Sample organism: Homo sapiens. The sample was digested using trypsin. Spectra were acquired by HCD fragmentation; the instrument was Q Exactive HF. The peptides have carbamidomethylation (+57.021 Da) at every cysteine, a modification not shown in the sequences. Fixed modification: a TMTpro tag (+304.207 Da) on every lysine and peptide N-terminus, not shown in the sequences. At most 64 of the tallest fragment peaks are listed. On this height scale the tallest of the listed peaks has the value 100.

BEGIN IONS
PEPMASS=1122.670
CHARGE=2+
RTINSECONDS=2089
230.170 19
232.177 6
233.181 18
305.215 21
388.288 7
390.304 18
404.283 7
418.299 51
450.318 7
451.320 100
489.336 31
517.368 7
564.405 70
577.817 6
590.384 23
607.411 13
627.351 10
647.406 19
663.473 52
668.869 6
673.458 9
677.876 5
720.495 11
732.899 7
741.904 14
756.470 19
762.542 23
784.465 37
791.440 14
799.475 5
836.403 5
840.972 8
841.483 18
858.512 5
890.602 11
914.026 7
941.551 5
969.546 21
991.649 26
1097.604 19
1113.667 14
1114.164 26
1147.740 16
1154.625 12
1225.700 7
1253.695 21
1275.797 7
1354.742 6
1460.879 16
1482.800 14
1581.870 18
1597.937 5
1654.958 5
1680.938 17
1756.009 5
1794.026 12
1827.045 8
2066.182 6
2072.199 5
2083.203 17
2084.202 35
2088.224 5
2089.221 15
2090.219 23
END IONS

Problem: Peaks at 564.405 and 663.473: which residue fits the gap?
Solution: Difference 99.068, in line with valine (V) (residue mass 99.068).

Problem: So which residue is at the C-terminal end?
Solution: K (lysine).

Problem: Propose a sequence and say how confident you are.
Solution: IATGHGQQGVTQVVLK
Assignment confidence: 0.99
Other possibilities: nothing close

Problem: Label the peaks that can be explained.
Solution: 305.215 -> cleaved tag; 390.304 -> a1; 418.299 -> b1; 451.320 -> y1; 489.336 -> b2; 564.405 -> y2; 577.817 -> b9++; 590.384 -> b3; 627.351 -> b10++; 647.406 -> b4; 663.473 -> y3; 668.869 -> b11-H2O++; 677.876 -> b11++; 732.899 -> b12-H2O++; 741.904 -> b12++; 756.470 -> a5; 762.542 -> y4; 784.465 -> b5; 791.440 -> b13++; 799.475 -> y12++; 840.972 -> b14++; 841.483 -> b6; 890.602 -> y5; 914.026 -> y15++; 941.551 -> a7; 969.546 -> b7; 991.649 -> y6; 1097.604 -> b8; 1113.667 -> precursor-H2O++; 1114.164 -> precursor-NH3++; 1147.740 -> y8; 1154.625 -> b9; 1225.700 -> a10; 1253.695 -> b10; 1275.797 -> y9; 1354.742 -> b11; 1460.879 -> y11; 1482.800 -> b12; 1581.870 -> b13; 1597.937 -> y12; 1654.958 -> y13; 1680.938 -> b14; 1756.009 -> y14; 1794.026 -> b15; 1827.045 -> y15

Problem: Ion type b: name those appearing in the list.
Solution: b1, b2, b3, b4, b5, b6, b7, b8, b9, b10, b11, b12, b13, b14 and b15.

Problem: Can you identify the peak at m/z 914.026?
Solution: What appears at m/z 914.026 is y15++, namely the last 15 residues (ATGHGQQGVTQVVLK), charge 2+.